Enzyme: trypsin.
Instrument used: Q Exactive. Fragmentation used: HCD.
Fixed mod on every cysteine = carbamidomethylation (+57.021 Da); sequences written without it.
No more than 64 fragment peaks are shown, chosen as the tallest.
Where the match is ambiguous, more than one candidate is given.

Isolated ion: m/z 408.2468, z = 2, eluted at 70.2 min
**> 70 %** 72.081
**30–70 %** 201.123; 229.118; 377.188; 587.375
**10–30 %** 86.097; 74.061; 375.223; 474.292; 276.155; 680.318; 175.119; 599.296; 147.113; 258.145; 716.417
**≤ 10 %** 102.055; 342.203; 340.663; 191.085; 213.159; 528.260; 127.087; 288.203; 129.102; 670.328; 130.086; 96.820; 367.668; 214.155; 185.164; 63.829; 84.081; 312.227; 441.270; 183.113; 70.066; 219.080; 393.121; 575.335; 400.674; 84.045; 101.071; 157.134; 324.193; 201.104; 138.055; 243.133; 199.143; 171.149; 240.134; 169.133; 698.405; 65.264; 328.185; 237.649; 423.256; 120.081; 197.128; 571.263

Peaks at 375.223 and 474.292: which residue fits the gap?
A gap of 99.069 fits valine (V), residue mass 99.068.

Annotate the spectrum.
72.08: imm(V) | 84.05: imm(E-H2O) | 84.08: imm(K-NH3) | 86.10: imm(L/I) | 102.06: imm(E) | 129.10: y(1)-H2O+ | 130.09: y(1)-NH3+ | 147.11: y(1)+ | 171.15: internal VV-CO | 185.16: internal IV-CO | 199.14: internal VV | 201.12: a(2)+ | 213.16: internal IV | 229.12: b(2)+ | 237.65: y(4)++ | 243.13: internal EI | 258.15: y(2)-H2O+ | 276.16: y(2)+ | 312.23: internal IVV | 324.19: b(3)-H2O+ | 328.19: internal VVE | 342.20: b(3)+ | 375.22: y(3)+ | 423.26: b(4)-H2O+ | 441.27: b(4)+ | 474.29: y(4)+ | 587.38: y(5)+ | 698.41: y(6)-H2O+ | 716.42: y(6)+

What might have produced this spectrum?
{"VEIVVEK": "99%"}

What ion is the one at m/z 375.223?
For m/z 375.223, the assignment is y(3)+: the last 3 residues (VEK), charge 1+.

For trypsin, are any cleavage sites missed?
Zero missed sites.